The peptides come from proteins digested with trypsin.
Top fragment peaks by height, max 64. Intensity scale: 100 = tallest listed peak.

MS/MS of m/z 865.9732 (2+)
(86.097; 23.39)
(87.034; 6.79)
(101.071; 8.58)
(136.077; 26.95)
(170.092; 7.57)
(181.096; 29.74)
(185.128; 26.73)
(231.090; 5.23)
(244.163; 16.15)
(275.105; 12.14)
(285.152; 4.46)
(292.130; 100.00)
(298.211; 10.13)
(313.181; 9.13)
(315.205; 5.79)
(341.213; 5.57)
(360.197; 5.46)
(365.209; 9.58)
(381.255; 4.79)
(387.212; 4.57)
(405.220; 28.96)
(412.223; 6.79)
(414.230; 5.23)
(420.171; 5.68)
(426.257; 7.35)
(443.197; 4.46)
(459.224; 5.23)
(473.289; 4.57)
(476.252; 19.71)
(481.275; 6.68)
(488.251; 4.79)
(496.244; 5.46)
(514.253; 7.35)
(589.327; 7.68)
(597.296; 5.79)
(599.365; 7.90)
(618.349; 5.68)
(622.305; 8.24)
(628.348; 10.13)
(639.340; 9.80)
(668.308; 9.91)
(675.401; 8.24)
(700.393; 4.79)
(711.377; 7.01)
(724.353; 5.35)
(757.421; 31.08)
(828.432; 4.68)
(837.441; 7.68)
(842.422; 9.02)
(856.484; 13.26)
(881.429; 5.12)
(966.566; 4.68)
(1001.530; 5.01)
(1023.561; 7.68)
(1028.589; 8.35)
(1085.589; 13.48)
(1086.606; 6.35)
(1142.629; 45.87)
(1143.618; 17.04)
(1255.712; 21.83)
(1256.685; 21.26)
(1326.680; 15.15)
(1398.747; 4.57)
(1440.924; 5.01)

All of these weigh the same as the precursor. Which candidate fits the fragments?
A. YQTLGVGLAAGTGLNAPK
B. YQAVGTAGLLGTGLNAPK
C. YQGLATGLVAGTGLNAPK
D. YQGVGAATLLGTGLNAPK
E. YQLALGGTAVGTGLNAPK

E, YQLALGGTAVGTGLNAPK. In terms of matched b and y ions, the counts are 7 for A, 6 for B, 7 for C, 6 for D and 15 for E.

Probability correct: 99%
Marked peaks: y2 at 244.163, y3 at 315.205, y6 at 599.365, y7 at 700.393, y8 at 757.421, y9 at 856.484, y11 at 1028.589, y12 at 1085.589, y13 at 1142.629, y14 at 1255.712, y14++ at 628.348, b2 at 292.130, b3 at 405.220, b4 at 476.252, b5 at 589.327, y4-NH3 at 412.223, b2-NH3 at 275.105, b3-H2O at 387.212, b4-NH3 at 459.224, b15-H2O at 1398.747, internal LA at 185.128, internal GLN at 285.152, internal LAL at 298.211, immonium L/I at 86.097, immonium Q at 101.071, immonium Y at 136.077, y12 M+1 at 1086.606, y13 M+1 at 1143.618